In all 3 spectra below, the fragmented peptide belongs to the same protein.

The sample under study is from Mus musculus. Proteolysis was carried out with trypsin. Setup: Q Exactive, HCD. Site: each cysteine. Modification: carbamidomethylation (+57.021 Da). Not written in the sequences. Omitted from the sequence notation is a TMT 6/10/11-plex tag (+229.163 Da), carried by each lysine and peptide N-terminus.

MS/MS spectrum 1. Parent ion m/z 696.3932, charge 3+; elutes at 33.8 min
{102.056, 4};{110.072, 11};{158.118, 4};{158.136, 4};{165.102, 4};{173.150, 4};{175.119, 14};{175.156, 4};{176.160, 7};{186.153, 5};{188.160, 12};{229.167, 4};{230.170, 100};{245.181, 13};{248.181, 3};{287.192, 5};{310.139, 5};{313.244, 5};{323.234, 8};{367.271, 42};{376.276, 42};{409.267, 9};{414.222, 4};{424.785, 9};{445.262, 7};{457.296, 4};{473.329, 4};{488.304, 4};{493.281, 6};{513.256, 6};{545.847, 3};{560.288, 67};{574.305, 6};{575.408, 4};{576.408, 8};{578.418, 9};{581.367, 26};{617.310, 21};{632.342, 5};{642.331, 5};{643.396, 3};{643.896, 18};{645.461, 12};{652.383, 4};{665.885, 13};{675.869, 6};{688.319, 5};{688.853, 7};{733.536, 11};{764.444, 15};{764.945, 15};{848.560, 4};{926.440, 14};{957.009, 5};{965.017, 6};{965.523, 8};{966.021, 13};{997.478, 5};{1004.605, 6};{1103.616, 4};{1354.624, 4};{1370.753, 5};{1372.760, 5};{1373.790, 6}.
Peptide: GGTDGPPDALEDKK
Probability: 99%
Peak annotations: y1 (376.276), y2 (733.536), y2 2+ (367.271), y3 (848.560), y3 2+ (424.785), y5 2+ (545.847), y6 2+ (581.367), y10 2+ (764.444), b1 (287.192), b3 (445.262), b4 (560.288), b5 (617.310), b8 (926.440), b9 (997.478), b12 (1354.624), internal PPD (310.139), imm(E) (102.056), whole tag (230.170), y10 2+ isotope (764.945)

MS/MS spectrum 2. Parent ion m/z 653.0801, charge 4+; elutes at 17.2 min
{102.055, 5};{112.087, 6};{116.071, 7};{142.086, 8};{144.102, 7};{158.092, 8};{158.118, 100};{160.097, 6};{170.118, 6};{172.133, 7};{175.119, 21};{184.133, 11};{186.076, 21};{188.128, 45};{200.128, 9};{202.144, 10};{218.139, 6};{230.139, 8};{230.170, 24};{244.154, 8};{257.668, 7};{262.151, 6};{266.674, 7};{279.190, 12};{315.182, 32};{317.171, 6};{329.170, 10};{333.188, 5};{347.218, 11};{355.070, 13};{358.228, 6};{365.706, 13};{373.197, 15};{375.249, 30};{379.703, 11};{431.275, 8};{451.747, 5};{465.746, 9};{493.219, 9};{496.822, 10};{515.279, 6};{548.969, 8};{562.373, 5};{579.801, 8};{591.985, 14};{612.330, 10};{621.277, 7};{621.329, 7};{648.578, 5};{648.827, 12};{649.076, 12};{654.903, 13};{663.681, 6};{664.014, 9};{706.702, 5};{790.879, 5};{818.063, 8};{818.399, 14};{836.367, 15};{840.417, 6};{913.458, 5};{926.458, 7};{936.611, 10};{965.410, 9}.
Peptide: QRDETAVEKEESQQCASR
Probability: 99%
Peak annotations: y1 (175.119), y2 (262.151), y3 (333.188), y4 (493.219), y5 (621.277), y7 (836.367), y8 (965.410), y11 2+ (790.879), y12 2+ (840.417), y14 2+ (926.458), b1 (358.228), b2 2+ (257.668), b3 2+ (315.182), b4 2+ (379.703), b6 2+ (465.746), b7 2+ (515.279), b8 2+ (579.801), b10 3+ (548.969), b11 3+ (591.985), b13 3+ (663.681), y1-NH3 (158.092), b3-NH3 (612.330), b6-NH3 (913.458), p-H2O 4+ (648.578), p-NH3 4+ (648.827), imm(E) (102.055), imm(R-NH3) (112.087), whole tag (230.170), p-NH3 4+ isotope (649.076), b13 3+ isotope (664.014)

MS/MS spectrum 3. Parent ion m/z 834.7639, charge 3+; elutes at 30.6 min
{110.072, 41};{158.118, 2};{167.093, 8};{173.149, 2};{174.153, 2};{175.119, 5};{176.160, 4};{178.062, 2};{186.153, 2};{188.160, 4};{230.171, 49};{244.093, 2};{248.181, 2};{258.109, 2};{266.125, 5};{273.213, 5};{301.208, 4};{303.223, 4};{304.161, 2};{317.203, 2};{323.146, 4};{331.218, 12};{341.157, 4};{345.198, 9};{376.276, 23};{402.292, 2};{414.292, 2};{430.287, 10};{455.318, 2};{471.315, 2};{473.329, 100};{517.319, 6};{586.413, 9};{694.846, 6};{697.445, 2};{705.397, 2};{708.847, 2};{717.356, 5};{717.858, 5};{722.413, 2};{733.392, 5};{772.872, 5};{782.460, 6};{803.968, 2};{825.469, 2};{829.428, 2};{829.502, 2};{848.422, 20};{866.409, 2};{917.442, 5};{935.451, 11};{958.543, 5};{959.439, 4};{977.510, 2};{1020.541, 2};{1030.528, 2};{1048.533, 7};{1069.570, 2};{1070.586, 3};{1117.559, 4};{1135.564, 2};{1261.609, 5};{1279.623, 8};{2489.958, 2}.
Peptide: TVSSEDSLSSGHQENELPK
Probability: 99%
Peak annotations: y1 (376.276), y2 (473.329), y3 (586.413), y5 (829.502), y6 (958.543), b1 (331.218), b2 (430.287), b3 (517.319), b5 (733.392), b6 (848.422), b7 (935.451), b8 (1048.533), b9 (1135.564), b11 (1279.623), b12 2+ (708.847), b13 2+ (772.872), y2-H2O (455.318), y4-H2O (697.445), y7-NH3 (1069.570), b7-H2O (917.442), b8-H2O (1030.528), b9-H2O (1117.559), b11-H2O (1261.609), a1 (303.223), a2 (402.292), a5 (705.397), a8 (1020.541), internal EN (244.093), internal QE (258.109), internal HQ (266.125), internal GHQ (323.146), imm(H) (110.072), whole tag (230.171)

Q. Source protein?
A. Cardiac-enriched FHL2-interacting protein (CEFIP, D3Z1D3).

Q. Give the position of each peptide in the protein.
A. GGTDGPPDALEDKK (392-405), QRDETAVEKEESQQCASR (766-783), TVSSEDSLSSGHQENELPK (874-892).

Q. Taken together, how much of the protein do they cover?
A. 51 of 1412 amino acid residues (4%).